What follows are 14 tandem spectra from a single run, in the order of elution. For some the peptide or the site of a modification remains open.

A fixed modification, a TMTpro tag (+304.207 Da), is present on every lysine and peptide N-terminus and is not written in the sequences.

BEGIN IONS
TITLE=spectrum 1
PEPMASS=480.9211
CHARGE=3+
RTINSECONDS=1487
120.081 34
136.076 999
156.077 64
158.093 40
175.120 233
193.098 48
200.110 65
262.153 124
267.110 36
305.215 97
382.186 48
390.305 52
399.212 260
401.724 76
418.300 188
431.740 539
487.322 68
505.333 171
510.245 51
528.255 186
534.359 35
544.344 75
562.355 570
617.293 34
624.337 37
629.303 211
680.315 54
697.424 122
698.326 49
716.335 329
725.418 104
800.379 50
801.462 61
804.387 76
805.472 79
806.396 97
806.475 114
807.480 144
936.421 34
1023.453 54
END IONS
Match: LSGYSTEHSR
Est. probability: 0.99
Precursor mass error: +5.9 ppm | Matched intensity: 74% | Bond coverage: 9 of 9 | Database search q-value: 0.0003 | From protein: Early estrogen-induced gene 1 protein (Eeig1, Q78T81) | Residues the ladder does not order: none
Peak labels:
136.076 → Y immonium
158.093 → y1-NH3
175.120 → y1
200.110 → y3^2
262.153 → y2
267.110 → int EH
305.215 → cleaved tag
382.186 → y3-NH3
390.305 → a1
399.212 → y3
418.300 → b1
487.322 → b2-H2O
505.333 → b2
510.245 → y4-H2O
528.255 → y4
534.359 → a3
544.344 → b3-H2O
562.355 → b3
629.303 → y5
697.424 → a4
698.326 → y6-H2O
716.335 → y6
725.418 → b4
936.421 → y8
1023.453 → y9

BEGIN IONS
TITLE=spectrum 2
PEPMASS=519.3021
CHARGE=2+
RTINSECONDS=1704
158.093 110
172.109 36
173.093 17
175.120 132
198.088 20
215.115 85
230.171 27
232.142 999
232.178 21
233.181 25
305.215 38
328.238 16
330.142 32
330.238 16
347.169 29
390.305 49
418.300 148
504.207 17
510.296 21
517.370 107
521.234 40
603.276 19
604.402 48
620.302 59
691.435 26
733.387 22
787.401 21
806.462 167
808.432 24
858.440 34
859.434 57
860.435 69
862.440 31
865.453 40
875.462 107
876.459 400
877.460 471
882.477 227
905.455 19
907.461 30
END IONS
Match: LVSSDGR
Est. probability: 0.99
Precursor mass error: +5.7 ppm | Matched intensity: 55% | Bond coverage: 6 of 6 | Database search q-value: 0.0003 | Residues the ladder does not order: none
Peak labels:
158.093 → y1-NH3
175.120 → y1
215.115 → y2-NH3
232.142 → y2
305.215 → cleaved tag
330.142 → y3-NH3
347.169 → y3
390.305 → a1
418.300 → b1
504.207 → y5-NH3
510.296 → precursor-H2O^2
517.370 → b2
521.234 → y5
603.276 → y6-NH3
604.402 → b3
620.302 → y6
691.435 → b4
806.462 → b5

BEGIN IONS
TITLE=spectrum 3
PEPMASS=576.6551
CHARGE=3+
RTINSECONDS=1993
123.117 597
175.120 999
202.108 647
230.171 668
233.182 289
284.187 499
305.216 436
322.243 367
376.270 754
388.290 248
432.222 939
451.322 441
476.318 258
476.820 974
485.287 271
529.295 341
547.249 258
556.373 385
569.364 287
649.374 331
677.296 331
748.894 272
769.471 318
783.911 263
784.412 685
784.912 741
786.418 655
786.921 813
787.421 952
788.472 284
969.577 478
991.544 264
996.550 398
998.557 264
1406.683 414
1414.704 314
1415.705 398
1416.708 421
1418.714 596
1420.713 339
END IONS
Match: LKSDEDQER
Est. probability: 0.60
Peak labels:
175.120 → y1
305.216 → cleaved tag
432.222 → y3
547.249 → y4

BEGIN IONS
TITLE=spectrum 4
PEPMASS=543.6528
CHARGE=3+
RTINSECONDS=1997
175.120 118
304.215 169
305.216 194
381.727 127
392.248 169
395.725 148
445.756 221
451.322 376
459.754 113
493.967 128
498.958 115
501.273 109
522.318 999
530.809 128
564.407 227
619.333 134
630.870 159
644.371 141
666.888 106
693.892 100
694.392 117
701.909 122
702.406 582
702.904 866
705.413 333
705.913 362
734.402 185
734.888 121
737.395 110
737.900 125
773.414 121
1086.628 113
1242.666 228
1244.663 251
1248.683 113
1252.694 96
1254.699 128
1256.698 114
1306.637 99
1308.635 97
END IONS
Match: RAEEQM[Oxidation]LK
Est. probability: 0.90
Precursor mass error: +9.4 ppm | Matched intensity: 28% | Bond coverage: 4 of 7 | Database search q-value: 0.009 | From protein: Eukaryotic translation initiation factor 3 subunit A (Eif3a, P23116) | Residues the ladder does not order: R1-E4
Peak labels:
305.216 → cleaved tag
395.725 → b4^2
451.322 → y1
459.754 → b5^2
522.318 → precursor-CH4SO^3
564.407 → y2
644.371 → b3-NH3
773.414 → b4-NH3

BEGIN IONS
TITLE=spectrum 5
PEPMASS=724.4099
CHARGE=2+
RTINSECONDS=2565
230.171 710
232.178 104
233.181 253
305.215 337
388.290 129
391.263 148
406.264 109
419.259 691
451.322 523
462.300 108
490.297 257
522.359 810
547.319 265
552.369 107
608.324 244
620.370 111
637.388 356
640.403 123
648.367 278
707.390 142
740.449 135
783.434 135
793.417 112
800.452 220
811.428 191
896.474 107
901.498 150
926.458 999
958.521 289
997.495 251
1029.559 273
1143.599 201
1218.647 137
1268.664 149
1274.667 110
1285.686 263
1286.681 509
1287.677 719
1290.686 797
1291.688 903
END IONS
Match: NAGTYDAK
Est. probability: 0.99
Precursor mass error: +6.1 ppm | Matched intensity: 52% | Bond coverage: 7 of 7 | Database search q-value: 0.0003 | From protein: Tubulin polymerization-promoting protein family member 3 (Tppp3, Q9CRB6) | Residues the ladder does not order: none
Peak labels:
305.215 → cleaved tag
391.263 → a1
419.259 → b1
451.322 → y1
462.300 → a2
490.297 → b2
522.359 → y2
547.319 → b3
620.370 → a4
637.388 → y3
648.367 → b4
783.434 → a5
793.417 → b5-H2O
800.452 → y4
811.428 → b5
901.498 → y5
926.458 → b6
958.521 → y6
997.495 → b7
1029.559 → y7

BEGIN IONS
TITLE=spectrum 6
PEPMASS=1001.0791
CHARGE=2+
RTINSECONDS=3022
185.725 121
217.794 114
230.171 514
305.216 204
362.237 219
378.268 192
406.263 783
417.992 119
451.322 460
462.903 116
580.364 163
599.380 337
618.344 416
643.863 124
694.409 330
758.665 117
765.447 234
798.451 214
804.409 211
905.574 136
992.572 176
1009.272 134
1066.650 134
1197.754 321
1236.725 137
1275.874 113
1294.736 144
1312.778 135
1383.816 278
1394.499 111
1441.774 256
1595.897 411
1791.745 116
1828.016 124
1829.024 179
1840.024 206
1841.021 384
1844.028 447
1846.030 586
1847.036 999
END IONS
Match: TPDADKANEK
Est. probability: 0.99
Precursor mass error: +3.8 ppm | Matched intensity: 48% | Bond coverage: 8 of 9 | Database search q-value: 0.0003 | From protein: Heat shock protein 105 kDa (Hsph1, Q61699) | Residues the ladder does not order: P2-D3
Peak labels:
305.216 → cleaved tag
378.268 → a1
406.263 → b1
451.322 → y1
580.364 → y2
599.380 → y5^2
618.344 → b3
694.409 → y3
765.447 → y4
798.451 → y9^2
804.409 → b5
992.572 → precursor-NH3^2
1197.754 → y5
1236.725 → b6
1312.778 → y6
1383.816 → y7
1595.897 → y9

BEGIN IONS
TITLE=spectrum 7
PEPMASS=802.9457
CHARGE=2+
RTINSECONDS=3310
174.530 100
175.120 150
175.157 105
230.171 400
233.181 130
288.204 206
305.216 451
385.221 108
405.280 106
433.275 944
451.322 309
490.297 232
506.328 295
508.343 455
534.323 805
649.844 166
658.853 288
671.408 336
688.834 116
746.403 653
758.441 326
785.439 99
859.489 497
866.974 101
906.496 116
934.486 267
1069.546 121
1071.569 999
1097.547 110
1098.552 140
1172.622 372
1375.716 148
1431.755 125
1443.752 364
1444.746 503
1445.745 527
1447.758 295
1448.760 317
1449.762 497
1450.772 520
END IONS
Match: QTPDTSYGK
Est. probability: 0.99
Precursor mass error: +4.1 ppm | Matched intensity: 57% | Bond coverage: 7 of 8 | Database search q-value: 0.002 | From protein: F-BAR and double SH3 domains protein 2 (Fchsd2, Q3USJ8) | Residues the ladder does not order: P3-D4
Peak labels:
305.216 → cleaved tag
405.280 → a1
433.275 → b1
451.322 → y1
506.328 → a2
508.343 → y2
534.323 → b2
671.408 → y3
746.403 → b4
758.441 → y4
859.489 → y5
906.496 → a6
934.486 → b6
1069.546 → a7
1071.569 → y7
1097.547 → b7
1098.552 → b7 13C
1172.622 → y8

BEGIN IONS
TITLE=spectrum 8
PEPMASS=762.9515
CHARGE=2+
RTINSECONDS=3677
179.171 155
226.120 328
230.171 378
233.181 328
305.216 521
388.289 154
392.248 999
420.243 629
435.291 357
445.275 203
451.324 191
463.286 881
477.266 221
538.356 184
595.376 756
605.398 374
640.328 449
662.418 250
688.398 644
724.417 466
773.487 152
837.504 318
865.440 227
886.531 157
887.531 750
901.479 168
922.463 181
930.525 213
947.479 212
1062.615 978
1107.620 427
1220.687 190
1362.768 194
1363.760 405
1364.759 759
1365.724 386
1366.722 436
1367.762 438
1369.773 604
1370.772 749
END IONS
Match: SAPQIEGSK
Est. probability: 0.99
Precursor mass error: +5.2 ppm | Matched intensity: 41% | Bond coverage: 7 of 8 | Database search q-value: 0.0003 | From protein: WAS/WASL-interacting protein family member 3 (Wipf3, P0C7L0) | Residues the ladder does not order: P3-Q4
Peak labels:
305.216 → cleaved tag
392.248 → b1
435.291 → a2
445.275 → b2-H2O
451.324 → y1
463.286 → b2
538.356 → y2
595.376 → y3
688.398 → b4
724.417 → y4
837.504 → y5
930.525 → b6
1062.615 → y7
Likely co-fragmented peptide: DGYPGAGPGK (2+), giving b2 477.266, y3 605.398, b3 640.328, y4 662.418, b6 865.440, y7 887.531, b7 922.463, y9 1107.620

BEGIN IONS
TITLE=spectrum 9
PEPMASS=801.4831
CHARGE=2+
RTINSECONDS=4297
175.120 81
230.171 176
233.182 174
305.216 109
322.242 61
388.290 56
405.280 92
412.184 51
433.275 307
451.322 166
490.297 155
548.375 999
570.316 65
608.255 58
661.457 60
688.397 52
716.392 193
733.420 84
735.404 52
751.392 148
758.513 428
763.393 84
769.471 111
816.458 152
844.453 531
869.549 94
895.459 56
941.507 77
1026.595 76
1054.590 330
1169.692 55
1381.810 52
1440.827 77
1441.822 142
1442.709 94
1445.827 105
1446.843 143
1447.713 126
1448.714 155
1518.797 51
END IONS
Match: QGPEQPLPK
Est. probability: 0.99
Precursor mass error: +5.2 ppm | Matched intensity: 65% | Bond coverage: 7 of 8 | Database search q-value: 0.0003 | From protein: Tectonin beta-propeller repeat-containing protein 1 (Tecpr1, Q80VP0) | Residues the ladder does not order: P3-E4
Peak labels:
305.216 → cleaved tag
405.280 → a1
412.184 → int GPEQ
433.275 → b1
451.322 → y1
490.297 → b2
548.375 → y2
661.457 → y3
688.397 → a4
716.392 → b4
758.513 → y4
816.458 → a5
844.453 → b5
869.549 → y5-NH3
941.507 → b6
1026.595 → a7
1054.590 → b7
1169.692 → y8

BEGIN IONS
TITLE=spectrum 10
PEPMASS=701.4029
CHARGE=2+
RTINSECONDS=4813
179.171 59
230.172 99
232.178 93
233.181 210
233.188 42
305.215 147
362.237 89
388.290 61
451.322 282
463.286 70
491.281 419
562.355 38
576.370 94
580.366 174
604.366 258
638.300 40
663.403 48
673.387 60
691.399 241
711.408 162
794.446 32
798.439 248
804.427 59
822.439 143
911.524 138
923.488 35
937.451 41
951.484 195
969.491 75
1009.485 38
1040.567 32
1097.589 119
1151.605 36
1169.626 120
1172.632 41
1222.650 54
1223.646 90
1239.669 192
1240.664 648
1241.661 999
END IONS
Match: GEISMEK
Est. probability: 0.99
Precursor mass error: +5.8 ppm | Matched intensity: 49% | Bond coverage: 6 of 6 | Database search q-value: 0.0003 | From protein: Microfibrillar-associated protein 1A (Mfap1a, C0HKD8) | Residues the ladder does not order: none
Peak labels:
305.215 → cleaved tag
362.237 → b1
451.322 → y1
463.286 → a2
491.281 → b2
562.355 → y2-H2O
576.370 → a3
580.366 → y2
604.366 → b3
663.403 → a4
673.387 → b4-H2O
691.399 → b4
711.408 → y3
794.446 → a5
798.439 → y4
804.427 → b5-H2O
822.439 → b5
911.524 → y5
923.488 → a6
951.484 → b6
1040.567 → y6

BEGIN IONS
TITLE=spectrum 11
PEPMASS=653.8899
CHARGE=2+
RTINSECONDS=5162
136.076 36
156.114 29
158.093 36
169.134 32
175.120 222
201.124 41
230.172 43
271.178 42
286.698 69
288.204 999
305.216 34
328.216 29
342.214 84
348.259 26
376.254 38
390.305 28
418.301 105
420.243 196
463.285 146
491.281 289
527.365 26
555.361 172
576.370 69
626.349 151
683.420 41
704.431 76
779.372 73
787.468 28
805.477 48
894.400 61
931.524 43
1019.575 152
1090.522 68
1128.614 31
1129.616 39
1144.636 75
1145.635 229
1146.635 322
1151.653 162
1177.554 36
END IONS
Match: ASLQTVDIR
Est. probability: 0.99
Precursor mass error: +5.8 ppm | Matched intensity: 45% | Bond coverage: 7 of 8 | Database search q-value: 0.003 | From protein: Transient receptor potential cation channel subfamily M member 3 (Trpm3, J9SQF3) | Residues the ladder does not order: V6-D7
Peak labels:
158.093 → y1-NH3
175.120 → y1
201.124 → int SL
271.178 → y2-NH3
288.204 → y2
305.216 → cleaved tag
348.259 → a1
376.254 → b1
463.285 → b2
576.370 → b3
704.431 → b4
787.468 → b5-H2O
805.477 → b5
931.524 → y8
1019.575 → b7

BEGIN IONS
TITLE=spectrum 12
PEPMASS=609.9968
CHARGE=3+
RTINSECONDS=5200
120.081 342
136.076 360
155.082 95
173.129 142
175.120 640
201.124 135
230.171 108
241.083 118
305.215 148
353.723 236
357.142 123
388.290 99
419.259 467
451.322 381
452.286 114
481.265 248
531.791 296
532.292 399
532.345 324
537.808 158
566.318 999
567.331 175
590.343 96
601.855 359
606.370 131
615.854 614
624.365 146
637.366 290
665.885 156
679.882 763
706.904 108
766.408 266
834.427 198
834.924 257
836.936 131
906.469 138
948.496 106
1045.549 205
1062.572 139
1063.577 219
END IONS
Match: NFAEPGSDVYLRR
Est. probability: 0.90
Precursor mass error: +4.7 ppm | Matched intensity: 37% | Bond coverage: 5 of 12 | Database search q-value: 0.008 | From protein: Glycogen debranching enzyme (Agl, F8VPN4) | Residues the ladder does not order: F2-A3, P5-D8, V9-R12
Peak labels:
120.081 → F immonium
136.076 → Y immonium
155.082 → int PG
175.120 → y1
305.215 → cleaved tag
353.723 → y5^2
357.142 → int PGSD
419.259 → b1
531.791 → y9^2
590.343 → y4-NH3
637.366 → b3
766.408 → b4
948.496 → y8-NH3
1045.549 → y9-NH3
1062.572 → y9

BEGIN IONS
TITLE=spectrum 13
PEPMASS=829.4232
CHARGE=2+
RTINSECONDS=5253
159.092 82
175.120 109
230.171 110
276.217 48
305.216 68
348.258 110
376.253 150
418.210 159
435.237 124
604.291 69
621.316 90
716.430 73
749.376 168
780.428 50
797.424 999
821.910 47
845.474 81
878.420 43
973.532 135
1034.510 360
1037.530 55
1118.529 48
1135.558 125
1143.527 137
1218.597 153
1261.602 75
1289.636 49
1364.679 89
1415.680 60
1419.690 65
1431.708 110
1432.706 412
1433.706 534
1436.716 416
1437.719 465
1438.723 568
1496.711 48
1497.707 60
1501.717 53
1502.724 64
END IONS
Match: AM[Oxidation]TGVEQWPYR
Est. probability: 0.99
Precursor mass error: +3.8 ppm | Matched intensity: 49% | Bond coverage: 8 of 10 | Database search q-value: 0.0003 | From protein: T-complex protein 1 subunit gamma (Cct3, P80318) | Residues the ladder does not order: G4-V5, P9-Y10
Peak labels:
159.092 → W immonium
175.120 → y1
305.216 → cleaved tag
348.258 → a1
376.253 → b1
418.210 → y3-NH3
435.237 → y3
604.291 → y4-NH3
621.316 → y4
716.430 → b5-CH4SO
749.376 → y5
780.428 → b5
797.424 → precursor-CH4SO^2
845.474 → b6-CH4SO
878.420 → y6
973.532 → b7-CH4SO
1034.510 → y8
1037.530 → b7
1118.529 → y9-NH3
1135.558 → y9
1218.597 → y10-CH4SO

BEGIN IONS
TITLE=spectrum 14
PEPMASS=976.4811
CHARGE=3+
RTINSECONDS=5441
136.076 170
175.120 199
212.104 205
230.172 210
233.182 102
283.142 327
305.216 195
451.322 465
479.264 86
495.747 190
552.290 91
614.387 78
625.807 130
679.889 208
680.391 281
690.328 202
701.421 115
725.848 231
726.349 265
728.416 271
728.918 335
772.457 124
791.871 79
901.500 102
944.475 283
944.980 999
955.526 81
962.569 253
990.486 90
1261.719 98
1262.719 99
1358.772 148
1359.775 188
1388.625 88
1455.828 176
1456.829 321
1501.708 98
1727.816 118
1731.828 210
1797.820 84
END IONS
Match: ASSHSTDLM[Oxidation]EAMAMGSVEASYK
Est. probability: 0.90
Precursor mass error: +7.1 ppm | Matched intensity: 31% | Bond coverage: 10 of 21 | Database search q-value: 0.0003 | From protein: Isoform M1 of Pyruvate kinase PKM (Pkm, P52480-2) | Residues the ladder does not order: A1-D7, M12-V17
Peak labels:
136.076 → Y immonium
305.216 → cleaved tag
451.322 → y1
495.747 → b7^2
552.290 → b8^2
614.387 → y2
625.807 → b9^2
690.328 → b10^2
701.421 → y3
725.848 → b11^2
726.349 → b11^2 13C
772.457 → y4
901.500 → y5
990.486 → b7

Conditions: The biological source of the sample is Mus musculus. The study examines how protein solubility changes in the mouse hippocampus during aging, profiling soluble and insoluble protein fractions. Samples from different ages and fractions were labelled with 18-plex TMT, pooled, and fractionated by basic pH reverse phase chromatography, so each run holds all conditions. Sample conditions: run type: fraction series; material: hippocampus; fraction: 40. Enzyme used for proteolysis: trypsin. Setup: Orbitrap Exploris 480, HCD.